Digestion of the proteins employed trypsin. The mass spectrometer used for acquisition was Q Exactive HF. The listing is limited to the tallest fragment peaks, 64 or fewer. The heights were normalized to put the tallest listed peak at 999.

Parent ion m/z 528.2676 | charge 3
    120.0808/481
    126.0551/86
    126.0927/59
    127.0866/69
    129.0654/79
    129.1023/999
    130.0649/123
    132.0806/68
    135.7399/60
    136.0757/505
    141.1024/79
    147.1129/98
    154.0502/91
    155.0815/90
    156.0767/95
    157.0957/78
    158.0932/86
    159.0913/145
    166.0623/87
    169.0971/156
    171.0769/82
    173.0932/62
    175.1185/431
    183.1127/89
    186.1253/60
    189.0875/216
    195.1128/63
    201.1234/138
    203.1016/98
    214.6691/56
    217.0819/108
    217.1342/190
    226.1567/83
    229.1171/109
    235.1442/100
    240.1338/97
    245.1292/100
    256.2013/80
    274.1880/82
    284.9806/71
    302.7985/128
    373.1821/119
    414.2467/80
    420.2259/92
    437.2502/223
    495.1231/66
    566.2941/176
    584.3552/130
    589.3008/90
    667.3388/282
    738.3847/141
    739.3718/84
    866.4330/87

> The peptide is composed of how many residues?
Length: 13 residues.

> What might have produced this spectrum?
SEKPFQQATEYVR (near certain, 99%)

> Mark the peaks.
120.0808 is immonium F; 136.0757 is immonium Y; 158.0932 is y1-NH3; 173.0932 is b3^2; 175.1185 is y1; 189.0875 is a2; 217.0819 is b2; 217.1342 is PF-CO internal; 226.1567 is KP internal; 245.1292 is PF internal; 274.1880 is y2; 420.2259 is y3-NH3; 437.2502 is y3; 566.2941 is y4; 589.3008 is b5; 667.3388 is y5; 738.3847 is y6; 739.3718 is y12-H2O^2; 866.4330 is y7

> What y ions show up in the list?
y1, y2, y3, y4, y5, y6 and y7.

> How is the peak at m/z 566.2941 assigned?
m/z 566.2941 is due to y4, that is, the last 4 residues (EYVR), charge 1+.

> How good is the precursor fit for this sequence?
Using the theoretical m/z of 528.2669, one obtains an error of +1.4 ppm.

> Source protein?
alcohol dehydrogenase (Aud_009648, A0A8E0R290, Aspergillus udagawae), residues 254 to 266; the same sequence is also encoded elsewhere (other genes: 4).